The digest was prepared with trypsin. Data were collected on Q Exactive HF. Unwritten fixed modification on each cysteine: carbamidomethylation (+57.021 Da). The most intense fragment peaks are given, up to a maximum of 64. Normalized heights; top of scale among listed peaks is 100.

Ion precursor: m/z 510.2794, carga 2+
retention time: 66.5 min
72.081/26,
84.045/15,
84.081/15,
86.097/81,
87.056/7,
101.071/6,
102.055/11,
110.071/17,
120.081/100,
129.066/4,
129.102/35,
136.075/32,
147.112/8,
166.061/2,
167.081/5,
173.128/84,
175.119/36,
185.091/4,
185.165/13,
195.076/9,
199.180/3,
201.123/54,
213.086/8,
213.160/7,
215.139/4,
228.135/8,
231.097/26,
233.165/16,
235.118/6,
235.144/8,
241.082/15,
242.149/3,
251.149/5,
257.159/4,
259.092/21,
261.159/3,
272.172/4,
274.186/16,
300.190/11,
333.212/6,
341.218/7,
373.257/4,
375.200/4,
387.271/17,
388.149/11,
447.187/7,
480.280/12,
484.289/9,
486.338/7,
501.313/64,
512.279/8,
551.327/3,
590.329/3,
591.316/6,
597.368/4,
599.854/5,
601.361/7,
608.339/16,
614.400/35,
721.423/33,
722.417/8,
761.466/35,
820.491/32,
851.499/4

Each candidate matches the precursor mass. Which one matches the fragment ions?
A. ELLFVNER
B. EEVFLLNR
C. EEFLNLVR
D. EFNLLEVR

EEFLNLVR, candidate C. Matches among the b and y ions: 1 for A, 3 for B, 7 for C and 2 for D.

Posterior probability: 0.99
Peak identities: 72.081 [imm V]; 84.045 [imm E-H2O]; 86.097 [imm L/I]; 87.056 [imm N]; 102.055 [a1]; 120.081 [imm F]; 175.119 [y1]; 185.165 [internal-LV-CO]; 213.160 [internal-LV]; 228.135 [internal-LN]; 231.097 [a2]; 233.165 [internal-FL-CO]; 241.082 [b2-H2O]; 257.159 [y2-NH3]; 259.092 [b2]; 261.159 [internal-FL]; 274.186 [y2]; 341.218 [internal-LNL]; 375.200 [internal-FLN]; 387.271 [y3]; 388.149 [b3-H2O]; 484.289 [y4-NH3]; 501.313 [y4]; 597.368 [y5-NH3]; 614.400 [y5]; 761.466 [y6]
Probable second peptide in the scan: SLVIQFSVK (2+, m/z 510.81): 147.112 [y1]; 201.123 [b2]; 300.190 [b3]; 333.212 [y3]; 480.280 [y4]; 608.339 [y5]; 721.423 [y6]; 820.491 [y7]